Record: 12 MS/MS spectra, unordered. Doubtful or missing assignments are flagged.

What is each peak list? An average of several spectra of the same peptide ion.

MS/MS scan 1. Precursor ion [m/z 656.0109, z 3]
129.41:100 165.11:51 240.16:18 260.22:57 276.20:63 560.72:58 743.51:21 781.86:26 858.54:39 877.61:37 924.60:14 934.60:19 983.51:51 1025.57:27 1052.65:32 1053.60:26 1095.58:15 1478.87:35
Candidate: LVFQPAEEGHAGAYHVLK
P(correct): 90%
Other contenders: none
Modified residues: none; Bonds covered: 5 of 17; Order not fixed by the main ion series: L1-V2, F3-Q4, P5-E8, G9-H10, A11-V16, L17-K18
Annotation: 260.22 [y2], 858.54 [y8], 877.61 [y16++], 1052.65 [y10], 1053.60 [y10 13C], 1478.87 [y14]

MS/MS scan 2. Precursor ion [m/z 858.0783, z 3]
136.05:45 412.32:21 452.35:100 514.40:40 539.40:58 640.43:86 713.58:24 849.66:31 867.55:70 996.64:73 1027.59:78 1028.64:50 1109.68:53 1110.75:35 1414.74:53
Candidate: LGNALM(+15.99)QDPAMSSMLENLTSPAHK
P(correct): 70%
Other contenders: LGNALMQDPAM(+15.99)SSMLENLTSPAHK, 20%
These differ only in where the modification sits.
Annotation (best match): 452.35 [y4], 514.40 [b10++], 539.40 [y5], 640.43 [y6], 867.55 [y8], 996.64 [y9], 1027.59 [b10], 1028.64 [b10 13C], 1109.68 [y10], 1110.75 [y10 13C], 1414.74 [y13]

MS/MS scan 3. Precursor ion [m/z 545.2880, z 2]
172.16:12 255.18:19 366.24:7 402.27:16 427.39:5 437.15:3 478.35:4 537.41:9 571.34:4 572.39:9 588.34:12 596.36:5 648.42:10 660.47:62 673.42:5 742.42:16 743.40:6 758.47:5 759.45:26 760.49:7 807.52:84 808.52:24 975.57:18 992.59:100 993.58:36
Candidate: PGQFSNQIAK
P(correct): 90%
Other contenders: none
Modified residues: none; Bonds covered: 4 of 9; Order not fixed by the main ion series: G2-Q3, S5-Q7, I8-K10
Annotation: 255.18 [a3], 402.27 [a4], 660.47 [y6], 742.42 [b7-NH3], 743.40 [b7-NH3 13C], 759.45 [b7], 760.49 [b7 13C], 807.52 [y7], 808.52 [y7 13C], 975.57 [y9-NH3], 992.59 [y9], 993.58 [y9 13C]

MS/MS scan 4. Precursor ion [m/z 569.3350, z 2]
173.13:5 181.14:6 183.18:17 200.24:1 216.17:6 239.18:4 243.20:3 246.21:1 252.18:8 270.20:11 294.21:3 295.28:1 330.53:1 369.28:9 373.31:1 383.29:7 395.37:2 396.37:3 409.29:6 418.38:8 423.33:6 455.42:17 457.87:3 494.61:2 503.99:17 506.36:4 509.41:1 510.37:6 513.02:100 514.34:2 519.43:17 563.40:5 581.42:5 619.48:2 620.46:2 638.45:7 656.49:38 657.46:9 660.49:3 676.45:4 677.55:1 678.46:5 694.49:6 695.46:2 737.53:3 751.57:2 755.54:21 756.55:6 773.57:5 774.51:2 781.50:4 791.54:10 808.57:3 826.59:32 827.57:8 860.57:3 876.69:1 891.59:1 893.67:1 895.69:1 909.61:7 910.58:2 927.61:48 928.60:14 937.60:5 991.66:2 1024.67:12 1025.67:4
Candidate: LPTAVHTALSK
P(correct): 99%
Other contenders: none
Modified residues: none; Bonds covered: 9 of 10; Order not fixed by the main ion series: L9-S10
Annotation: 183.18 [a2], 216.17 [y2-H2O], 294.21 [b3-H2O], 369.28 [y7-H2O++], 383.29 [b4], 418.38 [y4], 455.42 [y9-H2O++], 503.99 [y10-H2O++], 513.02 [y10++], 519.43 [y5], 619.48 [b6], 638.45 [y6-H2O], 656.49 [y6], 657.46 [y6 13C], 737.53 [y7-H2O], 755.54 [y7], 756.55 [y7 13C], 773.57 [b8-H2O], 774.51 [b8-H2O 13C], 791.54 [b8], 808.57 [y8-H2O], 826.59 [y8], 827.57 [y8 13C], 909.61 [y9-H2O], 927.61 [y9], 928.60 [y9 13C], 991.66 [b10], 1024.67 [y10], 1025.67 [y10 13C]

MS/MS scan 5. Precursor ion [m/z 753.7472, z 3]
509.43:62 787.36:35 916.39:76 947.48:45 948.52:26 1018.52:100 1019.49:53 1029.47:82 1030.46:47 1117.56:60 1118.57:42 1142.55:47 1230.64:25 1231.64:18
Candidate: PGIAGLYDELLVAEELKPFGK
P(correct): 90%
Other contenders: none
Modified residues: none; Bonds covered: 6 of 20; Protein: Phosphoenolpyruvate carboxylase 1 (PEP1, P04711); Order not fixed by the main ion series: P1-D8, E14-K21
Annotation: 787.36 [b8], 916.39 [b9], 947.48 [y8], 948.52 [y8 13C], 1018.52 [y9], 1019.49 [y9 13C], 1029.47 [b10], 1030.46 [b10 13C], 1117.56 [y10], 1118.57 [y10 13C], 1142.55 [b11], 1230.64 [y11], 1231.64 [y11 13C]

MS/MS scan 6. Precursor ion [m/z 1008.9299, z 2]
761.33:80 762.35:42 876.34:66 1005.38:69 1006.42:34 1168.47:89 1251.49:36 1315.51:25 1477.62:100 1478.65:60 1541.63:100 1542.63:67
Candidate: LTTC(+57.02)PEM(+15.99)YEDQDTLER
P(correct): 90%
Other contenders: none
Modified residues: carbamidomethylation on C4 and oxidation on M7; Bonds covered: 6 of 15; Order not fixed by the main ion series: L1-C4, P5-E6, Q11-R16
Annotation: 761.33 [y6], 762.35 [y6 13C], 876.34 [y7], 1005.38 [y8], 1006.42 [y8 13C], 1168.47 [y9], 1315.51 [y10], 1541.63 [y12], 1542.63 [y12 13C]

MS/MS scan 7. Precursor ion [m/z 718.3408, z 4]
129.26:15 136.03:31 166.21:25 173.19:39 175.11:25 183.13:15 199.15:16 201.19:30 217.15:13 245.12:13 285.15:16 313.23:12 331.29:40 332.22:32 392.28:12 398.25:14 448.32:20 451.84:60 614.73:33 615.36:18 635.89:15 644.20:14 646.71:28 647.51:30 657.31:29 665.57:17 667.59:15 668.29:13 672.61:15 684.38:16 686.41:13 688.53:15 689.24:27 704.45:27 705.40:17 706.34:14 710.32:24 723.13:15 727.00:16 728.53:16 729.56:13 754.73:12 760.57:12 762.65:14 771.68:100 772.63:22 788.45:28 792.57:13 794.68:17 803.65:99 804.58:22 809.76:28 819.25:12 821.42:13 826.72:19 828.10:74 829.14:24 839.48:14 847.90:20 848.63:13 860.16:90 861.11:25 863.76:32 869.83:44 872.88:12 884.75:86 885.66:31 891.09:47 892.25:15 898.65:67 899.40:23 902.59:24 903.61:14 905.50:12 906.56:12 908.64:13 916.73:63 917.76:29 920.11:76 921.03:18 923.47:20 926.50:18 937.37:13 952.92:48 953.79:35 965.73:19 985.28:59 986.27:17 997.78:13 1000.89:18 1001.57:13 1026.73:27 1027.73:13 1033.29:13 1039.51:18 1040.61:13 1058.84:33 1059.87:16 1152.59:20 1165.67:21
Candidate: LSEDFYFHILPTDM(+15.99)QDAQGSLDRR
P(correct): 99%
Other contenders: none
Modified residues: oxidation on M14; Bonds covered: 10 of 23; Order not fixed by the main ion series: E3-Y6, F7-H8, P11-T12, D13-M14, Q15-D22
Annotation: 136.03 [imm Y], 173.19 [a2], 175.11 [y1], 183.13 [b2-H2O], 201.19 [b2], 331.29 [y2], 451.84 [y8++ or b7++], 686.41 [y6-NH3], 704.45 [y12++], 803.65 [y14++], 860.16 [y15++], 863.76 [b14++], 891.09 [y22+++], 902.59 [y8 or b7], 916.73 [y16++], 920.11 [y23+++], 985.28 [y17++ or b16++], 1039.51 [b8], 1040.61 [b8 13C], 1058.84 [y18++], 1152.59 [b9]

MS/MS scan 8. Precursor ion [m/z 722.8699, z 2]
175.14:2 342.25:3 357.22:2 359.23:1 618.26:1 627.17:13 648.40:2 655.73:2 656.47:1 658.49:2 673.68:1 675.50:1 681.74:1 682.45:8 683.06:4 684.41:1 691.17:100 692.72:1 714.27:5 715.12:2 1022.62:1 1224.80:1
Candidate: RAEQM(+15.99)LINNPSR
P(correct): 90%
Other contenders: none
Modified residues: oxidation on M5; Bonds covered: 3 of 11; Order not fixed by the main ion series: R1-E3, Q4-N9, P10-S11
Annotation: 175.14 [y1], 342.25 [y3-NH3], 357.22 [b3], 359.23 [y3], 627.17 [b11-H2O++ or b11-NH3++], 682.45 [y6-H2O]

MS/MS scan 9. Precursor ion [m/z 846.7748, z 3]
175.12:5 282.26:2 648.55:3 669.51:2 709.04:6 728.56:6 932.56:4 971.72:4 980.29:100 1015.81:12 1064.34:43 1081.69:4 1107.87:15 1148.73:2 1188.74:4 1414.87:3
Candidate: QVPSPAPASSSDARPYAGAPPLVFR
P(correct): 90%
Other contenders: none
Modified residues: none; Bonds covered: 7 of 24; Order not fixed by the main ion series: Q1-P3, P7-D12, A13-A19, P20-F24
Annotation: 175.12 [y1], 728.56 [y6], 980.29 [y19++], 1015.81 [y20++], 1064.34 [y21++], 1107.87 [y22++], 1414.87 [y13]

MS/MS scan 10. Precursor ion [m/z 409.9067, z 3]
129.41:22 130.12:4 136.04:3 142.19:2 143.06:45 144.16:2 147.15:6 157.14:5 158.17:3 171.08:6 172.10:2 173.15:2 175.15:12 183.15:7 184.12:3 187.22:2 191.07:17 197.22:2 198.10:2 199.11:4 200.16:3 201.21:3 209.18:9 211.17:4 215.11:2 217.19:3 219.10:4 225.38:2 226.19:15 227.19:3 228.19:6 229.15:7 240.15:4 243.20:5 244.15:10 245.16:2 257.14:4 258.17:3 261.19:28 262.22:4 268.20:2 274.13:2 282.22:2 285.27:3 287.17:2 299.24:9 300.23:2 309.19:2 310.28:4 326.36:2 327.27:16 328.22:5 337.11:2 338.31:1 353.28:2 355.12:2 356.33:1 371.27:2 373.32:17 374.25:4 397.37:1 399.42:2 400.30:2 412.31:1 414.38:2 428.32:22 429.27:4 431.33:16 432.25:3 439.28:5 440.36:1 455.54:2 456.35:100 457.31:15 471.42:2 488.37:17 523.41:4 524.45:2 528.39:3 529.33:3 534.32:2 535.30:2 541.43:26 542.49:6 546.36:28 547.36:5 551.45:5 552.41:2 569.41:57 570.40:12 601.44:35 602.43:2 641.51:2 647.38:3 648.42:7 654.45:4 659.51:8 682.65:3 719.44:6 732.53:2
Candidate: RAVELLDGINK
P(correct): 99%
Other contenders: none
Modified residues: none; Bonds covered: 8 of 10; Order not fixed by the main ion series: R1-A2, G8-I9
Annotation: 147.15 [y1], 211.17 [b2-NH3], 228.19 [b2], 244.15 [y2-NH3], 261.19 [y2], 299.24 [a3], 310.28 [b3-NH3], 327.27 [b3], 431.33 [y4], 432.25 [y4 13C], 439.28 [b4-NH3], 440.36 [b4-NH3 13C], 456.35 [b4], 457.31 [b4 13C], 541.43 [b10++], 546.36 [y5], 547.36 [y5 13C], 569.41 [b5], 570.40 [b5 13C], 659.51 [y6]

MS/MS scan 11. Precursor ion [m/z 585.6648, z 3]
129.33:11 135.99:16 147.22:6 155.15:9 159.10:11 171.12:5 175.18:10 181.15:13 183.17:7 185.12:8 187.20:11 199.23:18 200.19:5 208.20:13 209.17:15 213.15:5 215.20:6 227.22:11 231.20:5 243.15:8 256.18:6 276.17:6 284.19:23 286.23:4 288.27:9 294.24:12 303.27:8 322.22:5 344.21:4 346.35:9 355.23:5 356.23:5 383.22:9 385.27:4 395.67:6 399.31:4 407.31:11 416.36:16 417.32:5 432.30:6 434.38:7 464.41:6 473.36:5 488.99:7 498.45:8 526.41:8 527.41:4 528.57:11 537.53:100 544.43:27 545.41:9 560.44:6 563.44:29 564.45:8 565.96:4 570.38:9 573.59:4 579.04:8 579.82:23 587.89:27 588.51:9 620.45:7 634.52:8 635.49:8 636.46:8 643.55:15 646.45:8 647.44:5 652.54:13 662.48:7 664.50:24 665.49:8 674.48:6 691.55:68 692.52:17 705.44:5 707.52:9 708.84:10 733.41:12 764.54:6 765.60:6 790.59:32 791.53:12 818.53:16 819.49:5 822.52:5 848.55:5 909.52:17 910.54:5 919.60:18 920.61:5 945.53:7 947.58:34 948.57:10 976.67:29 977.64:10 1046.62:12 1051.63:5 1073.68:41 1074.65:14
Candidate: QPLLETPGEVFQLRK
P(correct): 99%
Other contenders: none
Modified residues: none; Bonds covered: 12 of 14; Order not fixed by the main ion series: Q1-L3
Annotation: 147.22 [y1], 208.20 [b2-H2O], 209.17 [b2-NH3], 286.23 [y2-NH3], 303.27 [y2], 322.22 [b3-NH3], 346.35 [y5++], 399.31 [y3-NH3], 416.36 [y3], 417.32 [y3 13C], 434.38 [b4-H2O], 488.99 [y8++], 526.41 [y4-H2O], 537.53 [y9++], 544.43 [y4], 545.41 [y4 13C], 563.44 [b5-H2O], 564.45 [b5-H2O 13C], 579.82 [prec-H2O+++], 587.89 [y10++], 643.55 [y11-H2O++], 652.54 [y11++], 664.50 [b6-H2O], 674.48 [y5-NH3], 691.55 [y5], 692.52 [y5 13C], 708.84 [y12++], 790.59 [y6], 791.53 [y6 13C], 818.53 [b8-H2O], 919.60 [y7], 920.61 [y7 13C], 947.58 [b9-H2O], 948.57 [b9-H2O 13C], 976.67 [y8], 977.64 [y8 13C], 1046.62 [b10-H2O], 1073.68 [y9], 1074.65 [y9 13C]

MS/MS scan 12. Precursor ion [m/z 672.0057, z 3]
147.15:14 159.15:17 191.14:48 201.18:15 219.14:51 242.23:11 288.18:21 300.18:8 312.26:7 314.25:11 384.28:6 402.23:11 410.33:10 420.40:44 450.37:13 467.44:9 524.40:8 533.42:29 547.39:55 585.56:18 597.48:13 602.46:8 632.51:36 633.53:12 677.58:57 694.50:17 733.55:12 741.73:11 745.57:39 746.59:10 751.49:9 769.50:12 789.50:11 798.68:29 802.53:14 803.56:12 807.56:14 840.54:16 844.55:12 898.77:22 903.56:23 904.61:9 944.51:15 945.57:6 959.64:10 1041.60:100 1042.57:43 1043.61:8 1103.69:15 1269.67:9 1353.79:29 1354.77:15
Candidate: M(+15.99)ASILEPSKPSYFPAMTK
P(correct): 99%
Other contenders: none
Modified residues: oxidation on M1; Bonds covered: 10 of 17; Order not fixed by the main ion series: M1-A2, S3-I4, L5-E6, P7-S8, S11-Y12, A15-T17
Annotation: 147.15 [y1], 191.14 [a2], 201.18 [b2-H2O], 219.14 [b2], 288.18 [b3-H2O], 450.37 [y4], 547.39 [y5], 585.56 [y10++], 677.58 [y12++], 694.50 [y6], 789.50 [y14-H2O++], 798.68 [y14++], 840.54 [y7-NH3], 898.77 [y16++], 944.51 [y8], 945.57 [y8 13C], 1041.60 [y9], 1042.57 [y9 13C], 1353.79 [y12], 1354.77 [y12 13C]

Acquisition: Sample: Zea mays. Spectra were acquired by HCD fragmentation. Fragment masses are of low resolution, good to about 0.5 m/z.